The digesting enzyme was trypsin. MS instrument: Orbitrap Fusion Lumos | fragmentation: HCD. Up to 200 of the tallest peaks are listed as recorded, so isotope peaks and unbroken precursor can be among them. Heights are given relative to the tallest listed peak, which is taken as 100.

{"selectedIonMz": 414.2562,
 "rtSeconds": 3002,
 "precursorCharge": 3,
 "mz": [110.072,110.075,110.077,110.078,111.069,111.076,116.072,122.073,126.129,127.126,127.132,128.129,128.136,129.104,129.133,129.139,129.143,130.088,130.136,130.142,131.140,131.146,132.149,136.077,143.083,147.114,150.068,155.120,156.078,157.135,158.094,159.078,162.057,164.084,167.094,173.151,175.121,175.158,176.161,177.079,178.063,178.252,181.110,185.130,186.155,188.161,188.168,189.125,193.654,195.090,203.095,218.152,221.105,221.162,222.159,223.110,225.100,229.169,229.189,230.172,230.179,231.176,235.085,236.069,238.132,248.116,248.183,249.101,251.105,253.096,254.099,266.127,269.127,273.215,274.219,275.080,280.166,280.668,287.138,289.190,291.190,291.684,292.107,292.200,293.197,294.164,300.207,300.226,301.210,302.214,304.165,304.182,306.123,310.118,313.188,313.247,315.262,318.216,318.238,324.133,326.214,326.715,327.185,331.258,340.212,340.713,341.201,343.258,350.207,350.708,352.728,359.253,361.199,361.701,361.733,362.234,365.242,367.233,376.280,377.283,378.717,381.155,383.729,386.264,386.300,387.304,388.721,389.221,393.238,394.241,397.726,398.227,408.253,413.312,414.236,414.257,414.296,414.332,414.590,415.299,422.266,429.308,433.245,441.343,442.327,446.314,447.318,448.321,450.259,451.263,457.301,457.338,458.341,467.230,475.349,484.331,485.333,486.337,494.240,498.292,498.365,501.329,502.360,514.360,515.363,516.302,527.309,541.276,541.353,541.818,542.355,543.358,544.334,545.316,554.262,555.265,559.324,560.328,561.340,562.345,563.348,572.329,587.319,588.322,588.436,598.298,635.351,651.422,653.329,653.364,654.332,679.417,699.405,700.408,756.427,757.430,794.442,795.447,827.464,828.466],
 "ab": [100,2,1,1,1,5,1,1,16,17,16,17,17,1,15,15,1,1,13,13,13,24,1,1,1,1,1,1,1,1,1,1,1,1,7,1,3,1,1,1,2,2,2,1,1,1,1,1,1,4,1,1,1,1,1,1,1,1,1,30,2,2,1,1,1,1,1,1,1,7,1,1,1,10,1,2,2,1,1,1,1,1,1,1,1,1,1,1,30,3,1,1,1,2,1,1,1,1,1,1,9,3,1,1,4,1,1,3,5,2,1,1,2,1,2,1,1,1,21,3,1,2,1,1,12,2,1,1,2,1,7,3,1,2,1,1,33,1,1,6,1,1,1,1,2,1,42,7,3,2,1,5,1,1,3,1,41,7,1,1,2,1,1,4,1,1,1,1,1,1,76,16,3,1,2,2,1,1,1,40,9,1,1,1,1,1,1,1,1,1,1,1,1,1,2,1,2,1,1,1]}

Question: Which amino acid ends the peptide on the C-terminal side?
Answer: Lysine, symbol K.

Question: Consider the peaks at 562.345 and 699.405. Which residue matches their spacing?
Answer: Difference 137.060, in line with histidine (H) (residue mass 137.059).

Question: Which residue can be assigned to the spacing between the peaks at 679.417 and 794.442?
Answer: With a residue mass of 115.027, aspartate (D) matches the gap of 115.025.

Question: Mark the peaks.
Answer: 110.072 Imm-H, 126.129 tag reporter, 127.126 tag reporter, 127.132 tag reporter, 128.129 tag reporter, 128.136 tag reporter, 129.133 tag reporter, 129.139 tag reporter, 129.143 tag reporter, 130.136 tag reporter, 130.142 tag reporter, 131.140 tag reporter, 131.146 tag reporter, 132.149 tag reporter 13C, 157.135 int IA-CO, 167.094 int GH-CO, 185.130 int IA, 195.090 int GH, 225.100 int HD-CO, 230.172 cleaved tag, 231.176 cleaved tag 13C, 253.096 int HD, 254.099 int HD 13C, 266.127 int AGH, 273.215 a1, 274.219 a1 13C, 301.210 b1, 302.214 b1 13C, 310.118 int GHD, 324.133 int HDA, 340.212 b5++, 340.713 b5++ 13C, 341.201 y4-H2O++, 350.207 y4++, 350.708 y4++ 13C, 359.253 y1-NH3, 376.280 y1, 377.283 y1 13C, 378.717 y5++, 381.155 int AGHD, 386.300 a2, 387.304 a2 13C, 388.721 b6-H2O++, 389.221 b6-H2O++ 13C, 397.726 b6++, 398.227 b6++ 13C, 408.253 parent-H2O+++, 414.257 parent+++, 414.590 parent+++ 13C, 429.308 y2-H2O, 433.245 b7++, 447.318 y2, 448.321 y2 13C, 457.338 a3, 458.341 a3 13C, 485.333 b3, 486.337 b3 13C, 514.360 a4, 515.363 a4 13C, 542.355 b4, 543.358 b4 13C, 544.334 y3-H2O, 545.316 y3-NH3, 562.345 y3, 563.348 y3 13C, 651.422 a5, 679.417 b5, 699.405 y4, 700.408 y4 13C, 756.427 y5, 757.430 y5 13C, 794.442 b6, 795.447 b6 13C, 827.464 y6, 828.466 y6 13C

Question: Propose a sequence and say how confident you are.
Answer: (tmt)-AIAGHDAK(tmt) (99%)

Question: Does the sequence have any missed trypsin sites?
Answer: Missed sites: 0.

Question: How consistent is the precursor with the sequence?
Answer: The deviation from the calculated m/z of 414.2520 is +10.2 ppm.

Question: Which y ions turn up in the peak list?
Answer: y1, y2, y3, y4, y5 and y6.